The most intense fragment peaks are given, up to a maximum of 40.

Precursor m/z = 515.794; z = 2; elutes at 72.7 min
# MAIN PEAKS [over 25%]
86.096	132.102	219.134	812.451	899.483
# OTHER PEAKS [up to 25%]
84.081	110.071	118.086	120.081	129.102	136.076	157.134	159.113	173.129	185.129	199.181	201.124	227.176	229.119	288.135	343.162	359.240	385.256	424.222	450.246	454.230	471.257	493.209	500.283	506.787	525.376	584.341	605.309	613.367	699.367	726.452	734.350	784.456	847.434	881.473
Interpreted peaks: 132.102 -> y1, 219.134 -> y2, 471.257 -> b4, 584.341 -> b5, 699.367 -> b6, 812.451 -> b7, 899.483 -> b8, 450.246 -> b8(2+), 201.124 -> y2-H2O, 454.230 -> b4-NH3, 881.473 -> b8-H2O, 784.456 -> a7, 506.787 -> prec-H2O(2+), 229.119 -> int LD, 343.162 -> int LDN, 84.081 -> imm K-NH3, 86.096 -> imm L/I
Leading candidate: KLDNIDLSL
Posterior probability: 99%
Next best: none in contention
Formula: C45H79N11O16; Monoisotopic mass: 1029.5706 Da; Backbone bonds with an ion: 5 of 8; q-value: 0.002; From protein: FRAS1-related extracellular matrix protein 1 (FREM1, Q5H8C1); Location: 808-816; Neutral mass: 1029.573 Da; Order taken from the database: K1-N4
Further peaks fit a co-eluting peptide: ALLEMDARL (2+), giving 185.129 -> b2, 359.240 -> y3, 605.309 -> y5, 734.350 -> y6, 847.434 -> y7

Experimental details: Sample origin: Homo sapiens. Experimental condition: run type: fraction series; strain: SK-N-MC expressing HLA-A*02:01; material: cells; health: Ewing sarcoma; treatment: interferon gamma; dose: 100 IU/mL; time: 24 h; extract: HLA class I peptides (bb7.2 immunoprecipitation); fraction: 4. Prep note: protease digestion skipped. Measured on Orbitrap Fusion (HCD).